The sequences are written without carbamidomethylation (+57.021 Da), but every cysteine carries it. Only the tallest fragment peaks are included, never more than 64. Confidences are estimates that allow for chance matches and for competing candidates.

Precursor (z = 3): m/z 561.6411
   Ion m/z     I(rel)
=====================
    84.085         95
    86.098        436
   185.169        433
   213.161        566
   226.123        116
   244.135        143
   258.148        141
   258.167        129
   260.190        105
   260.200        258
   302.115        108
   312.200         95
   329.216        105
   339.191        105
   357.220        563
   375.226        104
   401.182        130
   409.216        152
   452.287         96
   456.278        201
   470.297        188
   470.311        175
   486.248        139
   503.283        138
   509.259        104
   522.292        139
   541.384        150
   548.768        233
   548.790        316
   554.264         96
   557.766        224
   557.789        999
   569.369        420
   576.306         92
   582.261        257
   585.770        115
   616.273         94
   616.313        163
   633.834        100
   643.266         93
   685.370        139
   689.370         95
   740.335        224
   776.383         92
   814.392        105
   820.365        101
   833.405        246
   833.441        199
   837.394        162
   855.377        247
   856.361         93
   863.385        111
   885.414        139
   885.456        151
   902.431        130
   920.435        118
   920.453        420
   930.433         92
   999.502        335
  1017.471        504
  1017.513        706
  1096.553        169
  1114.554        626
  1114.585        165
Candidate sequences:
  VLVSGLPPSGSWQDLK 99%
Molecular formula: C77H123N19O23 | Precursor mass error: -1.5 ppm | Share of listed intensity explained: 56% | Bonds covered: 11 of 15 | Protein's organism: Homo sapiens | Neutral mass: 1681.901 Da
Marked peaks: imm(L/I) (86.098), a2 (185.169), b2 (213.161), int. SGL (258.148), y2 (260.200), y3-H2O (357.220), y3 (375.226), b5 (456.278), y4-NH3 (486.248), y4 (503.283), y9^2 (509.259), y10-H2O^2 (548.768), y10^2 (557.789), b6 (569.369), y12-H2O^2 (633.834), y5 (689.370), y6 (776.383), y7 (833.405), y8-H2O (902.431), y8 (920.453), y9-H2O (999.502), y9 (1017.513), y10-H2O (1096.553), y10 (1114.554)

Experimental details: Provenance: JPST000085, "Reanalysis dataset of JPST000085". Species: Homo sapiens. Experimental condition: strain: 585A1 induced pluripotent stem cell line; material: cells. Proteins were subjected to digestion with trypsin. For these measurements the instrument was TripleTOF 5600.